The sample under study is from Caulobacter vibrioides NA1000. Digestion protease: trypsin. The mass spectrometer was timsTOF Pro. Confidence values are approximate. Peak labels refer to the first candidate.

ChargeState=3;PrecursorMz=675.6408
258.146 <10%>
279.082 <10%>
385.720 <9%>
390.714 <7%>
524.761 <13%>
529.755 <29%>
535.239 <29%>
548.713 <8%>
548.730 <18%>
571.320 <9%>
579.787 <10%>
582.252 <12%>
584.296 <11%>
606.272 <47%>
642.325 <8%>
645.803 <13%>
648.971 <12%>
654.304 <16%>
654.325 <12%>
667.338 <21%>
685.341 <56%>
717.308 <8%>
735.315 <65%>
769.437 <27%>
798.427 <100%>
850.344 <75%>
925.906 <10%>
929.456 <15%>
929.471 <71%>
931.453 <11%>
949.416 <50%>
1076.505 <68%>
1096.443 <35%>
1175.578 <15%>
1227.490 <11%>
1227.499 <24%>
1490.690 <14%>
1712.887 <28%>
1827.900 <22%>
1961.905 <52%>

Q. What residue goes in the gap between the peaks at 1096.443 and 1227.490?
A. Gap of 131.047 observed, consistent with residue mass 131.040 for methionine (M).

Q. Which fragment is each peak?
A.
* 535.239 = y5
* 606.272 = y6 +A
* 735.315 = y7 +E
* 850.344 = y8 +D
* 949.416 = y9 +V
* 1096.443 = y10 +M(ox)
* 548.730 = y10(2+)
* 1227.490 = y11 +M
* 584.296 = b5
* 685.341 = b6 +T
* 798.427 = b7 +L
* 929.471 = b8 +M
* 1076.505 = b9 +M(ox)
* 1175.578 = b10 +V
* 645.803 = b11(2+) +D
* 1490.690 = b13 +EA
* 258.146 = y2-H2O
* 717.308 = y7-H2O
* 667.338 = b6-H2O
* 390.714 = b7-H2O(2+)
* 529.755 = b9-H2O(2+)
* 579.787 = b10-NH3(2+)
* 279.082 = internal MM(ox)

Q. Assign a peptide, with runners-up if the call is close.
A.
1. C(cam)RPIGTLMM(ox)VDEAGSDEK: confident

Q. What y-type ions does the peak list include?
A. y5, y6, y7, y8, y9, y10 and y11.

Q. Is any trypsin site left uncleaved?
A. Zero.

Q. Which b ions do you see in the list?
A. b5, b6, b7, b8, b9, b10, b11 and b13.